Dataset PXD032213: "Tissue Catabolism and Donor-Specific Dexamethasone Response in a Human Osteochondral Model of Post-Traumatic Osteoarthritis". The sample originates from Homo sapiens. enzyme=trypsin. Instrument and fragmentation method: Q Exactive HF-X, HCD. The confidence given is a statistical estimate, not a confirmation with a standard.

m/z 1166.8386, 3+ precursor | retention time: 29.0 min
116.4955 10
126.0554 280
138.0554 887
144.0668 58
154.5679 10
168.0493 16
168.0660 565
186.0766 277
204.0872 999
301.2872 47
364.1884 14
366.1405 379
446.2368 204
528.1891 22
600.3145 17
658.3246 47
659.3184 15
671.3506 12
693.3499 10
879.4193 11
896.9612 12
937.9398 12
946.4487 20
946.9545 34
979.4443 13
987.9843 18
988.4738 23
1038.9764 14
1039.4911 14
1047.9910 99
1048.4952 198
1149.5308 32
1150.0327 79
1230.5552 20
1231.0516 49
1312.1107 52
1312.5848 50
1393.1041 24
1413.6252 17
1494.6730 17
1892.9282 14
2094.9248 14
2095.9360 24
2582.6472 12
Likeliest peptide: TVYVHANQTGYPDPSSR, glycosylated (about 1607 Da of glycan, composition uncertain) (confidence 90%)
Annotation:
116.4955 10 n/a
126.0554 280 n/a
138.0554 887 HexNAc fragment oxonium
144.0668 58 HexNAc fragment oxonium
154.5679 10 n/a
168.0493 16 n/a
168.0660 565 HexNAc-2H2O oxonium
186.0766 277 HexNAc-H2O oxonium
204.0872 999 HexNAc oxonium
301.2872 47 n/a
364.1884 14 b3+
366.1405 379 HexHexNAc oxonium
446.2368 204 y4+
528.1891 22 Hex2HexNAc oxonium
600.3145 17 b5+
658.3246 47 y6+
659.3184 15 n/a
671.3506 12 b6+
693.3499 10 n/a
879.4193 11 n/a
896.9612 12 n/a
937.9398 12 n/a
946.4487 20 Y0++
946.9545 34 Y0++ 13C
979.4443 13 y9+
987.9843 18 n/a
988.4738 23 n/a
1038.9764 14 n/a
1039.4911 14 n/a
1047.9910 99 Y1++
1048.4952 198 Y1++ 13C
1149.5308 32 Y2++
1150.0327 79 Y2++ 13C
1230.5552 20 Y3++
1231.0516 49 Y3++ 13C
1312.1107 52 n/a
1312.5848 50 n/a
1393.1041 24 n/a
1413.6252 17 n/a
1494.6730 17 n/a
1892.9282 14 n/a
2094.9248 14 n/a
2095.9360 24 n/a
2582.6472 12 n/a